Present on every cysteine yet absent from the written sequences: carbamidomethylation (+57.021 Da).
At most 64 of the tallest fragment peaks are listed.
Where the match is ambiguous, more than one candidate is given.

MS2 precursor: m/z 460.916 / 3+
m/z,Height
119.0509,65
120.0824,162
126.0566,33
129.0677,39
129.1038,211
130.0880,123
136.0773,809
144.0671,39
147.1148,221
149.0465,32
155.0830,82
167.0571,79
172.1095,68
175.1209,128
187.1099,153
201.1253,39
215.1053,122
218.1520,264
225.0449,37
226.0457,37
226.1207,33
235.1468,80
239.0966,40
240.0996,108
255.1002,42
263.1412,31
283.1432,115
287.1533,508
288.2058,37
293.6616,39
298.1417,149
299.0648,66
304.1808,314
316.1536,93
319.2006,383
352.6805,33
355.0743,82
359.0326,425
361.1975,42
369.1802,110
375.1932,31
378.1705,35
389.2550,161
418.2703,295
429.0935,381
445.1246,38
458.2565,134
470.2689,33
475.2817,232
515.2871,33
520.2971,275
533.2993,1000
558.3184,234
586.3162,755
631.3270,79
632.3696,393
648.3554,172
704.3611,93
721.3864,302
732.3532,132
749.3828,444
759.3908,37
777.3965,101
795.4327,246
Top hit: FRPGQYVDVTAK (prob. 0.99)
Modifications: none
Formula: C63H97N17O18
Matched intensity: 71%
Observed mass: 1379.726 Da
Order not fixed by the main ion series: F1-R2, P3-G4
Ion assignments: Imm-F at 120.08; y(1)-H2O at 129.10; y(1)-NH3 at 130.09; Imm-Y at 136.08; y(1) at 147.11; internal PG at 155.08; internal VD-CO at 187.11; y(2)-NH3 at 201.13; internal VD at 215.11; y(2) at 218.15; internal YV-CO at 235.15; internal YV at 263.14; internal PGQ at 283.14; b(2)-NH3 at 287.15; b(5)++ at 293.66; internal DVT-H2O at 298.14; b(2) at 304.18; internal DVT at 316.15; y(3) at 319.20; b(6)++ at 375.19; internal YVD at 378.17; y(4) at 418.27; b(4) at 458.26; y(5)-H2O at 515.29; y(5) at 533.30; a(5) at 558.32; b(5) at 586.32; y(6) at 632.37; a(6) at 721.39; b(6)-NH3 at 732.35; b(6) at 749.38; y(7) at 795.43

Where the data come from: This one is from Homo sapiens. Spectra were acquired by HCD fragmentation.